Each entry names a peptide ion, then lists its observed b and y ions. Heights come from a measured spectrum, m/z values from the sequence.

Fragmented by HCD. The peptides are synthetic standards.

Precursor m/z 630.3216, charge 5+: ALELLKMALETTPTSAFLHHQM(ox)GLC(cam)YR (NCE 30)
{175.119, 140} y1
{185.128, 675} b2
{314.171, 273} b3
{338.182, 24} y2
{427.255, 135} b4
{498.213, 87} y3
{540.339, 109} b5
{540.739, 152} y8 2+
{545.922, 38} y13 3+
{579.605, 33} y14 3+
{609.269, 252} y9 2+
{611.956, 999} y15 3+
{645.638, 95} y16 3+
{665.811, 153} y10 2+
{668.318, 108} y5
{739.345, 274} y11 2+
{774.864, 178} y12 2+
{799.475, 211} b7
{818.380, 572} y13 2+
{868.903, 377} y14 2+
{870.512, 150} b8
{917.430, 995} y15 2+
{943.412, 132} y7
{967.954, 74} y16 2+
{983.596, 70} b9
{1018.477, 38} y17 2+
{1080.471, 138} y8
{1112.638, 37} b10
{1217.530, 62} y9

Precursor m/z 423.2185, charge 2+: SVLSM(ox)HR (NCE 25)
{175.119, 65} y1
{187.108, 440} b2
{273.626, 43} y4 2+
{300.192, 50} b3
{312.178, 52} y2
{330.168, 722} y5 2+
{379.703, 86} y6 2+
{459.213, 73} y3
{546.245, 495} y4
{659.329, 999} y5
{671.318, 10} b6

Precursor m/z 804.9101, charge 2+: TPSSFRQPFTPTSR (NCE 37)
{175.119, 141} y1
{199.108, 67} b2
{262.151, 21} y2
{286.140, 10} b3
{460.251, 100} y4
{561.299, 25} y5
{575.288, 12} b10 2+
{676.341, 56} b6
{705.860, 12} y12 2+
{708.367, 9} y6
{754.386, 59} y13 2+
{805.420, 999} y7
{933.479, 138} y8
{1048.521, 33} b9
{1149.569, 46} b10

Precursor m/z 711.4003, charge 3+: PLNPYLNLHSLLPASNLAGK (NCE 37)
{147.113, 177} y1
{204.134, 406} y2
{211.144, 999} b2
{275.171, 342} y3
{325.187, 678} b3
{379.214, 50} y8 2+
{388.255, 146} y4
{422.240, 39} b4
{502.298, 93} y5
{531.790, 47} b9 2+
{575.306, 127} b10 2+
{585.303, 43} b5
{589.330, 137} y6
{604.343, 52} y12 2+
{631.848, 41} b11 2+
{660.367, 134} y7
{688.390, 29} b12 2+
{717.907, 44} y14 2+
{757.420, 952} y8
{774.449, 45} y15 2+
{812.430, 35} b7
{870.504, 183} y9
{904.507, 98} y17 2+
{925.514, 34} b8
{961.528, 51} y18 2+
{983.588, 105} y10
{1070.620, 199} y11
{1207.679, 176} y12
{1320.763, 41} y13
{1434.806, 40} y14

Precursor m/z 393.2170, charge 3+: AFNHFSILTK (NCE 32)
{147.113, 713} y1
{181.126, 10} y3 2+
{219.113, 88} b2
{248.160, 999} y2
{333.156, 14} b3
{361.245, 417} y3
{423.248, 477} y7 2+
{470.215, 71} b4
{474.329, 101} y4
{480.269, 203} y8 2+
{553.803, 92} y9 2+
{561.361, 328} y5
{617.283, 64} b5
{704.315, 76} b6
{708.429, 500} y6
{817.399, 19} b7
{845.488, 121} y7
{959.531, 17} y8

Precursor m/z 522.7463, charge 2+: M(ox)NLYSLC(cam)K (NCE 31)
{147.113, 148} y1
{262.086, 566} b2
{307.143, 561} y2
{375.170, 332} b3
{420.228, 200} y3
{507.260, 696} y4
{670.323, 999} y5
{738.349, 9} b6
{783.407, 404} y6
{897.450, 172} y7

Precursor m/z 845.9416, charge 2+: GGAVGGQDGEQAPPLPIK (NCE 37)
{115.050, 35} b2
{147.113, 146} y1
{186.087, 334} b3
{260.197, 76} y2
{285.156, 60} b4
{342.177, 51} b5
{357.250, 525} y3
{470.334, 36} y4
{567.386, 89} y5
{664.439, 999} y6
{735.476, 109} y7
{863.535, 23} y8
{1049.599, 68} y10
{1164.626, 71} y11
{1349.706, 32} y13
{1406.727, 84} y14

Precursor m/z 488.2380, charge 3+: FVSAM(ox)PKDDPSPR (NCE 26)
{175.119, 24} y1
{228.632, 5} y4 2+
{247.144, 151} b2
{272.172, 6} y2
{334.176, 7} b3
{407.706, 5} y7 2+
{456.257, 688} y4
{529.750, 50} y9 2+
{565.269, 47} y10 2+
{571.283, 27} y5
{608.785, 999} y11 2+
{649.301, 19} b6
{658.319, 181} y12 2+
{686.310, 18} y6
{911.458, 110} y8

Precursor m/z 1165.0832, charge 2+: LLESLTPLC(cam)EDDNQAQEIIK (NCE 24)
{147.113, 46} y1
{227.175, 90} b2
{260.197, 90} y2
{356.218, 77} b3
{373.281, 78} y3
{443.250, 134} b4
{502.324, 88} y4
{556.334, 171} b5
{630.382, 98} y5
{657.382, 498} b6
{701.419, 73} y6
{731.828, 8} y12 2+
{754.435, 25} b7
{788.370, 6} y13 2+
{829.478, 24} y7
{836.896, 375} y14 2+
{867.519, 49} b8
{887.420, 225} y15 2+
{943.521, 66} y8
{943.962, 35} y16 2+
{987.478, 77} y17 2+
{1027.549, 24} b9
{1051.999, 66} y18 2+
{1058.548, 46} y9
{1108.541, 10} y19 2+
{1156.592, 289} b10
{1173.575, 79} y10
{1271.619, 11} b11
{1302.617, 82} y11
{1386.646, 13} b12
{1462.648, 133} y12
{1500.689, 7} b13
{1575.732, 28} y13
{1628.747, 15} b14
{1672.785, 999} y14
{1699.784, 11} b15
{1773.832, 207} y15
{1827.843, 9} b16
{1886.916, 19} y16
{1956.885, 10} b17
{1973.948, 9} y17

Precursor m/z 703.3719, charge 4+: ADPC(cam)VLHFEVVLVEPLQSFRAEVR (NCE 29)
{175.119, 41} y1
{187.071, 192} b2
{274.187, 169} y2
{284.124, 6} b3
{389.222, 7} y6 2+
{401.560, 49} y10 3+
{432.738, 15} y7 2+
{444.155, 7} b4
{444.574, 8} y11 3+
{477.597, 9} y12 3+
{496.767, 19} y8 2+
{515.291, 19} y13 3+
{535.242, 33} b9 2+
{543.223, 13} b5
{553.309, 18} y9 2+
{584.776, 91} b10 2+
{601.836, 818} y10 2+
{634.311, 92} b11 2+
{656.307, 16} b6
{666.357, 619} y11 2+
{690.853, 47} b12 2+
{715.891, 999} y12 2+
{719.060, 37} y18 3+
{740.387, 6} b13 2+
{756.755, 23} y19 3+
{772.433, 752} y13 2+
{789.778, 40} y20 3+
{793.366, 11} b7
{821.967, 340} y14 2+
{843.121, 96} y21 3+
{871.502, 180} y15 2+
{875.472, 601} y22 3+
{936.023, 79} y16 2+
{940.435, 7} b8
{1009.557, 91} y17 2+
{1069.477, 68} b9
{1078.087, 41} y18 2+
{1134.629, 25} y19 2+
{1168.546, 115} b10
{1184.163, 12} y20 2+
{1202.664, 5} y10
{1267.614, 76} b11
{1380.698, 17} b12

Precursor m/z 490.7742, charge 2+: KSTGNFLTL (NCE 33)
{132.102, 576} y1
{216.134, 32} b2
{233.150, 999} y2
{244.627, 10} b5 2+
{317.182, 30} b3
{318.161, 22} b6 2+
{346.234, 7} y3
{374.203, 22} b4
{374.703, 9} b7 2+
{425.227, 101} b8 2+
{488.246, 329} b5
{635.315, 852} b6
{748.399, 372} b7
{849.446, 117} b8

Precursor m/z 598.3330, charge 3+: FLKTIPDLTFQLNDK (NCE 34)
{147.113, 257} y1
{261.160, 206} b2
{262.140, 371} y2
{309.166, 16} y5 2+
{350.723, 11} b6 2+
{376.183, 774} y3
{382.701, 139} y6 2+
{408.237, 94} b7 2+
{433.224, 25} y7 2+
{464.779, 16} b8 2+
{489.267, 999} y4
{490.302, 287} b4
{515.303, 54} b9 2+
{588.837, 22} b10 2+
{595.806, 42} y10 2+
{603.386, 552} b5
{617.325, 614} y5
{764.394, 883} y6
{766.920, 12} y13 2+
{815.466, 526} b7
{865.441, 517} y7
{928.550, 112} b8
{978.525, 73} y8
{1029.598, 46} b9
{1093.552, 50} y9
{1190.605, 42} y10
{1404.737, 6} y12

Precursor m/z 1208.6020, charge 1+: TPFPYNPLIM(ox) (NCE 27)
{166.053, 20} y1
{199.108, 22} b2
{279.137, 128} y2
{346.176, 85} b3
{392.221, 19} y3
{443.229, 48} b4
{489.274, 999} y4
{603.317, 164} y5
{606.292, 142} b5
{720.335, 715} b6
{817.388, 85} b7
{863.433, 500} y7
{930.472, 389} b8
{1010.502, 189} y8
{1043.556, 650} b9
{1107.554, 52} y9

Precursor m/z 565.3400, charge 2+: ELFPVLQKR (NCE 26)
{175.119, 28} y1
{243.134, 486} b2
{272.682, 1} y4 2+
{303.214, 19} y2
{322.216, 6} y5 2+
{370.742, 587} y6 2+
{390.202, 116} b3
{431.272, 50} y3
{444.277, 723} y7 2+
{487.255, 8} b4
{500.819, 54} y8 2+
{544.357, 96} y4
{586.324, 9} b5
{643.425, 65} y5
{699.408, 6} b6
{740.478, 999} y6
{827.466, 3} b7
{887.546, 157} y7
{955.561, 3} b8
{1000.630, 2} y8